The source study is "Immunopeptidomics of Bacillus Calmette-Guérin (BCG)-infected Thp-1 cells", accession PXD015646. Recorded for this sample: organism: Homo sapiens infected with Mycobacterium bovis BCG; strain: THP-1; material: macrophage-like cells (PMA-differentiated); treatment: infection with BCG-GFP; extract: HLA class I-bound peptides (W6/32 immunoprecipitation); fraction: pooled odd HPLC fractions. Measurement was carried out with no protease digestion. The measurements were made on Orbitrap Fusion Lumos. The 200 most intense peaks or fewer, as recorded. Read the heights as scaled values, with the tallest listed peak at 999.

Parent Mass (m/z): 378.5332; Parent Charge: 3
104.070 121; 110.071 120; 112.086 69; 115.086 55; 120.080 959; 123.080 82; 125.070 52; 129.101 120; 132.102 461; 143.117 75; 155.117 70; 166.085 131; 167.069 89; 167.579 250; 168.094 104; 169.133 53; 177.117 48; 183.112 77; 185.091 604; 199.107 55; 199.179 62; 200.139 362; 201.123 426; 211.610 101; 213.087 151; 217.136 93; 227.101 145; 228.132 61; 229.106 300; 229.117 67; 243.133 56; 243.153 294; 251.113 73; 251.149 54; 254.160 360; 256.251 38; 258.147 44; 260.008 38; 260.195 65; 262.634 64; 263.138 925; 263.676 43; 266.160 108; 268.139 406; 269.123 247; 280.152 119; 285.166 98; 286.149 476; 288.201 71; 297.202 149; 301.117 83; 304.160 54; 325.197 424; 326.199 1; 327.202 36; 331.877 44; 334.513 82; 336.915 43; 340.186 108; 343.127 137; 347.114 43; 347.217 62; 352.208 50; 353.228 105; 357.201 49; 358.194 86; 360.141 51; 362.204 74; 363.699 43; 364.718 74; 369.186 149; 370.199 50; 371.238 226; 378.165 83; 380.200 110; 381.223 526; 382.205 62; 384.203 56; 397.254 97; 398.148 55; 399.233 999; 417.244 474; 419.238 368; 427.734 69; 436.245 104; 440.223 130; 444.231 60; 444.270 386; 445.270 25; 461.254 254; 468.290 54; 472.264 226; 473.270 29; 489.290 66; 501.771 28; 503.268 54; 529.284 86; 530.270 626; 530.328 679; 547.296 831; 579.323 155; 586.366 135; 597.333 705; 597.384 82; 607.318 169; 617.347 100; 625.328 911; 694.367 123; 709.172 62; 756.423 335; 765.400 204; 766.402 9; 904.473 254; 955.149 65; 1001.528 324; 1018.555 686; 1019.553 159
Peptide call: DPRAFQRPF
How sure: 99%
Modifications: none
Formula: C52H76N16O13
Calculated mass: 1132.5778 Da
Intensity explained: 37%
Bond coverage: 8 of 8
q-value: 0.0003
Source protein: Zinc finger MIZ domain-containing protein 1 (ZMIZ1, Q9ULJ6)
Measured neutral mass: 1132.578 Da
Order not shown by the fragments: none
Ion assignments: 112.086 [imm(R-NH3)]; 120.080 [imm(F)]; 166.085 [y1]; 185.091 [a2]; 211.610 [b4-H2O++]; 213.087 [b2]; 263.138 [y2]; 325.197 [internal PRA]; 326.199 [internal PRA M+1]; 369.186 [b3]; 419.238 [y3]; 440.223 [b4]; 461.254 [y7++]; 472.264 [internal PRAF]; 473.270 [internal PRAF M+1]; 503.268 [internal RAFQ]; 529.284 [y4-H2O]; 530.270 [y4-NH3]; 547.296 [y4]; 694.367 [y5]; 756.423 [internal PRAFQR]; 765.400 [y6]; 766.402 [y6 M+1]; 904.473 [y7-NH3]; 1001.528 [y8-NH3]; 1018.555 [y8]; 1019.553 [y8 M+1]